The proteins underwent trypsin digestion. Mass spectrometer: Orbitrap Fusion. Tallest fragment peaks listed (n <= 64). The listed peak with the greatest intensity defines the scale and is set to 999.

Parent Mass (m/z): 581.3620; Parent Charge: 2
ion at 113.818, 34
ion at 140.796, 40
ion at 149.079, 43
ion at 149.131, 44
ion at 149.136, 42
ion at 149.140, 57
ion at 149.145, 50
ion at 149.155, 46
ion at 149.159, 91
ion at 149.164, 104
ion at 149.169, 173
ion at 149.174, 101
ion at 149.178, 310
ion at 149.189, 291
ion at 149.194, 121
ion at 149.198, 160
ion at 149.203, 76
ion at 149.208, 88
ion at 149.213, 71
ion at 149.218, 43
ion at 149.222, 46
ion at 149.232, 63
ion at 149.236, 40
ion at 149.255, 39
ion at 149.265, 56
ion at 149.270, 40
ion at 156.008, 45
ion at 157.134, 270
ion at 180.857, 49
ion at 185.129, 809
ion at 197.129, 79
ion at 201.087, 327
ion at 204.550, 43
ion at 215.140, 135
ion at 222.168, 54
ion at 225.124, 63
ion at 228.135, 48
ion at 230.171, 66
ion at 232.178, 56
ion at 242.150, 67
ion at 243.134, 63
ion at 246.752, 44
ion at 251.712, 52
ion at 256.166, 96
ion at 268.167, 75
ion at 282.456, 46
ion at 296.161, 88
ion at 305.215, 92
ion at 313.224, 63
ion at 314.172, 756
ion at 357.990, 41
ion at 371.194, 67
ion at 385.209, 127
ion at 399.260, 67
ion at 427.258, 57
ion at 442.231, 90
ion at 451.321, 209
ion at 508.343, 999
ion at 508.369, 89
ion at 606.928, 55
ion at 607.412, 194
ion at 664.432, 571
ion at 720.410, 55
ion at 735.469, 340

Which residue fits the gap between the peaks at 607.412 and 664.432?
The gap equals 57.020 and corresponds to glycine (G), which has a residue mass of 57.021.

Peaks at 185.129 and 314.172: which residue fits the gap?
It works out to 129.043, which fits glutamate (E) (residue mass 129.043).

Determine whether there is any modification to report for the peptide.
Modified: yes (a TMTpro tag on K9).

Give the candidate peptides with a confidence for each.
{"IAELAGVGK(tmtpro)": "99%"}

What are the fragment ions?
508.343 is y2, 185.129 is b2, 314.172 is b3, 664.432 is y4, 735.469 is y5, 201.087 is int. AE, 157.134 is a2, 451.321 is y1, 607.412 is y3, 215.140 is int. EL-CO, 385.209 is int. AELA, 305.215 is tag ion, 296.161 is b3-H2O, 242.150 is int. LAG, 371.194 is int. ELAG, 399.260 is a4, 243.134 is int. EL, 225.124 is int. EL-H2O, 427.258 is b4, 228.135 is int. AGV

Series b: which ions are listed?
b2, b3 and b4.

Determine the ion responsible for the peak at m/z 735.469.
The ion y5 accounts for m/z 735.469: the last 5 residues (AGVGK), charge 1+.

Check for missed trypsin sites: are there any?
There are none.

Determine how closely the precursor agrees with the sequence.
Calc. m/z 581.3618, error +0.4 ppm.